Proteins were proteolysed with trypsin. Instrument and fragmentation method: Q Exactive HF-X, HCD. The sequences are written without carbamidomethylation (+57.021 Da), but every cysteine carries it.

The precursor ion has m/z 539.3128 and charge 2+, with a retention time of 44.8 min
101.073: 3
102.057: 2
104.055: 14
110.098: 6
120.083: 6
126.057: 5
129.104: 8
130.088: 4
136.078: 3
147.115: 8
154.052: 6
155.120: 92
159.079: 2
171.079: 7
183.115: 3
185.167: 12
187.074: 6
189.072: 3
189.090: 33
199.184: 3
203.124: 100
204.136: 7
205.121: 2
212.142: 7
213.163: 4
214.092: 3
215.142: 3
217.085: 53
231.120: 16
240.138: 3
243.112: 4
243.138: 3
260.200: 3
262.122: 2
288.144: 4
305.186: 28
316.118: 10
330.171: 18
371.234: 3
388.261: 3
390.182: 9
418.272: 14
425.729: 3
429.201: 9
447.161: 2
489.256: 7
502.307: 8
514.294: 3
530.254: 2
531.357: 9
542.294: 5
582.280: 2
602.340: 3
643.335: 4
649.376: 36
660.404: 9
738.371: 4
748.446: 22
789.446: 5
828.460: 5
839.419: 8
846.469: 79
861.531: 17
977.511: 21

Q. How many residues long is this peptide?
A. Its length is 9 residues.

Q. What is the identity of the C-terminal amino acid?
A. K, that is, lysine.

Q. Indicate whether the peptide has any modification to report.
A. No reportable modification.

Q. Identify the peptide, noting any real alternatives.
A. SELVFNQIK
Assignment confidence: very likely

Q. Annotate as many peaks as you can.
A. 101.07 is Q immonium, 102.06 is E immonium, 120.08 is F immonium, 129.10 is y1-H2O, 130.09 is y1-NH3, 147.12 is y1, 189.09 is a2, 217.09 is b2, 260.20 is y2, 330.17 is b3, 371.23 is y3-NH3, 388.26 is y3, 390.18 is FNQ internal, 489.26 is VFNQ internal, 502.31 is y4, 649.38 is y5, 748.45 is y6, 861.53 is y7
Probable second peptide in the scan: VMGEELLTGK, charge 2, m/z 538.79; its peaks: 204.14 is y2, 231.12 is b2, 288.14 is b3, 305.19 is y3, 418.27 is y4, 531.36 is y5, 660.40 is y6, 789.45 is y7, 846.47 is y8, 977.51 is y9